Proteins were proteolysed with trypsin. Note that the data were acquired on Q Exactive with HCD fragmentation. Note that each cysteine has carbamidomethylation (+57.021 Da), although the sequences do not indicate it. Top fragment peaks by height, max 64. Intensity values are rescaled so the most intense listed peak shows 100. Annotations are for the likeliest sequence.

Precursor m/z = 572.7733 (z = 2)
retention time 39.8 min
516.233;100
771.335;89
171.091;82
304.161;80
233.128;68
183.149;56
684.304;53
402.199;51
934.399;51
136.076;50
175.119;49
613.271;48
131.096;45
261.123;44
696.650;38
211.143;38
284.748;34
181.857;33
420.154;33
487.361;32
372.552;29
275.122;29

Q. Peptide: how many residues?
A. The peptide has 10 residues.

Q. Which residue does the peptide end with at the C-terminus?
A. The residue is arginine (R).

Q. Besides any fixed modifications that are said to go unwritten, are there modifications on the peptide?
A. No, none.

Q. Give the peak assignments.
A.
- y1, 175.119
- y2, 304.161
- y5, 613.271
- y6, 684.304
- y7, 771.335
- y8, 934.399
- y9++, 516.233
- b2, 211.143
- a2, 183.149
- int(PY-CO), 233.128
- int(PY), 261.123
- immonium Y, 136.076

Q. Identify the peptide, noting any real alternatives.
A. LPYSAGHDER - very high